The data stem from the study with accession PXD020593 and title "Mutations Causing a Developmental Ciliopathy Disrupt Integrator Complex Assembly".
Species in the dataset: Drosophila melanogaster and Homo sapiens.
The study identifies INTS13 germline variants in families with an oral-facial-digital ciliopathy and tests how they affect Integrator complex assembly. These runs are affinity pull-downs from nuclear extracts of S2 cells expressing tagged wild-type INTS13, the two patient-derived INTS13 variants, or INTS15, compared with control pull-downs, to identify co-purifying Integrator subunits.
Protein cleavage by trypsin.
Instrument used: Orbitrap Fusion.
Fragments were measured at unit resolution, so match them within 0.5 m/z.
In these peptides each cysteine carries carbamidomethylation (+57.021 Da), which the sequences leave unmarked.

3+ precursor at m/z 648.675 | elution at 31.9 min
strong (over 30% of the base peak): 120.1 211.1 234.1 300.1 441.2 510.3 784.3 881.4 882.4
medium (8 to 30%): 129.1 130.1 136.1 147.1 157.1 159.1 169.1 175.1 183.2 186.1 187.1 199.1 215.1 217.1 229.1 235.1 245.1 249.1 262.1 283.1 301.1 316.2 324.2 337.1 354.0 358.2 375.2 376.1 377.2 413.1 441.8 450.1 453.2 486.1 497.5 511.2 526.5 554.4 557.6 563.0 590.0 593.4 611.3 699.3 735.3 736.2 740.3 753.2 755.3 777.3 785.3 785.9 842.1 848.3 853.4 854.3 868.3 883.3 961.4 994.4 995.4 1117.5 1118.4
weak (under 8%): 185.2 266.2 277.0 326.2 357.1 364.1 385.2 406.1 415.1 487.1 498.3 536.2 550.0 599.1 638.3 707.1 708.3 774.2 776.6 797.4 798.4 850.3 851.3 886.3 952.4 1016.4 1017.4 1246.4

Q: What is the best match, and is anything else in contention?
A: NFLPLLETYLETPHEK
Posterior probability: 99%
Other candidates: none

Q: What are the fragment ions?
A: 120.1 (immonium F); 129.1 (y1-H2O); 136.1 (immonium Y); 147.1 (y1); 234.1 (a2); 245.1 (b2-NH3); 262.1 (b2); 357.1 (b3-H2O); 358.2 (b3-NH3); 375.2 (b3); 376.1 (b3 M+1); 413.1 (y3); 510.3 (y4); 511.2 (y4 M+1); 611.3 (y5); 740.3 (y6); 776.6 (y13-H2O²⁺); 785.9 (y13²⁺); 842.1 (y14²⁺); 853.4 (y7); 1016.4 (y8); 1117.5 (y9); 1118.4 (y9 M+1)